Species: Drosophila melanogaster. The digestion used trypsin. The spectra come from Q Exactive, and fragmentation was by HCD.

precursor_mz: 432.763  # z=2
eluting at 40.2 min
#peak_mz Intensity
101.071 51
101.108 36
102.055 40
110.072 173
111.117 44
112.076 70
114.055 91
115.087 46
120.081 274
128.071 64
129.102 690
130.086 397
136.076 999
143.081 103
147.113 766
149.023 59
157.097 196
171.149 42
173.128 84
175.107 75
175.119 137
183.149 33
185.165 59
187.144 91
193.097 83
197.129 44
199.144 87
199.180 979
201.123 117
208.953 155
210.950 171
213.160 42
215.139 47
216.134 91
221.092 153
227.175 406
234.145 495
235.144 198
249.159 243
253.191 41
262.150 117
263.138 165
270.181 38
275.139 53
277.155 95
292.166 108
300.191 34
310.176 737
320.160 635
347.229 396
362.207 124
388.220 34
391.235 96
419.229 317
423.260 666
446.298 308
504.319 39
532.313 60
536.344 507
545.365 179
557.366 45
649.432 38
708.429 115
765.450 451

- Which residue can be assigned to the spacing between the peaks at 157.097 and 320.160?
  Gap 163.063: tyrosine (Y), residue mass 163.063.

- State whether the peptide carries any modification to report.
  No reportable modification.

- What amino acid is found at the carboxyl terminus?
  K, lysine.

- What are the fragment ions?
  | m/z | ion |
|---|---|
| 101.11 | K immonium |
| 129.10 | a2 |
| 130.09 | y1-NH3 |
| 136.08 | Y immonium |
| 147.11 | y1 |
| 157.10 | b2 |
| 171.15 | internal-VV-CO |
| 173.13 | internal-IS-CO |
| 185.17 | internal-VI-CO |
| 193.10 | internal-GY-CO |
| 199.14 | internal-VV |
| 201.12 | internal-IS |
| 213.16 | internal-VI |
| 215.14 | y4-NH3++ |
| 216.13 | y2-H2O |
| 221.09 | internal-GY |
| 234.15 | y2 |
| 235.14 | internal-YV-CO |
| 263.14 | internal-YV |
| 292.17 | a3 |
| 300.19 | internal-VIS |
| 320.16 | b3 |
| 347.23 | y3 |
| 362.21 | internal-YVV |
| 391.24 | a4 |
| 419.23 | b4 |
| 446.30 | y4 |
| 545.37 | y5 |
| 708.43 | y6 |
| 765.45 | y7 |

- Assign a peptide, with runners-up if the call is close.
  VGYVVISK (secure, 99%)

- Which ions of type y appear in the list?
  y1, y2, y3, y4, y5, y6 and y7.

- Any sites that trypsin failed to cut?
  Missed sites: 0.

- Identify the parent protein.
  GM15303p (Polr1G, Q9V493), residues 114 to 121.